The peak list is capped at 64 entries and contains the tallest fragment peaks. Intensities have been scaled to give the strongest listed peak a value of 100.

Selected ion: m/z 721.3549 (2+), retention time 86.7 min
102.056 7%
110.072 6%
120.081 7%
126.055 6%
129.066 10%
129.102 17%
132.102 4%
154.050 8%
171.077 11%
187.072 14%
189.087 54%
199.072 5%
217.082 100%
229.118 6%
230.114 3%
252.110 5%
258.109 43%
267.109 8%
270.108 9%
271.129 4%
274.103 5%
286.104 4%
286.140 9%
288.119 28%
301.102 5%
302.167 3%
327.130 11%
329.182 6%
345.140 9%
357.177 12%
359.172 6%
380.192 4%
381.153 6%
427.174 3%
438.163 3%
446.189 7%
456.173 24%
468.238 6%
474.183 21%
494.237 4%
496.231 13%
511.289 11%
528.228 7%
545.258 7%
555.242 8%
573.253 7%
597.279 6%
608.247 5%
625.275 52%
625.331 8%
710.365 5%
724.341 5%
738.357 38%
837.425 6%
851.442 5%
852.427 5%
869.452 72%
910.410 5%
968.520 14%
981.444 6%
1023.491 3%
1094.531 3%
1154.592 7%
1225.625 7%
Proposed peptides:
1. SEAGEVPFNHEIL (confidence 0.99)
Molecular formula: C64H96N16O22
Explained intensity: 83%
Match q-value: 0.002
From protein: COP9 signalosome complex subunit 6 (COPS6, Q7L5N1)
Residues: 245-257
Fragment matches: 102.056 imm. E; 110.072 imm. H; 120.081 imm. F; 129.066 internal AG; 132.102 y1; 187.072 internal GE; 189.087 a2; 199.072 b2-18; 217.082 b2; 229.118 internal EV; 252.110 internal NH; 258.109 internal EAG; 267.109 internal HE; 270.108 b3-18; 286.140 internal GEV; 288.119 b3; 327.130 b4-18; 345.140 b4; 357.177 internal AGEV; 359.172 internal PFN; 380.192 internal HEI; 381.153 internal NHE; 446.189 a5; 456.173 b5-18; 474.183 b5; 494.237 internal NHEI; 496.231 internal PFNH; 511.289 y4; 545.258 a6; 555.242 b6-18; 573.253 b6; 625.275 internal PFNHE; 625.331 y5; 738.357 internal PFNHEI; 851.442 y7-18; 852.427 y7-17; 869.452 y7; 968.520 y8; 1154.592 y10; 1225.625 y11

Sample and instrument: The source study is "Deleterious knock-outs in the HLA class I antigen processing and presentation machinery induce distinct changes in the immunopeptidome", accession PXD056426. The sample material stems from Homo sapiens. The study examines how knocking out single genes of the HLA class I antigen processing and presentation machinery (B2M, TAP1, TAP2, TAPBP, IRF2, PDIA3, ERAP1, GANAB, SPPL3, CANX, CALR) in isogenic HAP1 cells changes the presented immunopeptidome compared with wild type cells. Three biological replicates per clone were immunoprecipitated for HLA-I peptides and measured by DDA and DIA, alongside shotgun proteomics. Conditions of this sample: strain: HAP1; material: cultured cells; extract: HLA class I immunopeptides (W6/32 immunoprecipitation). No protease was added before measurement. Spectra were acquired by HCD fragmentation; the instrument was Q Exactive HF.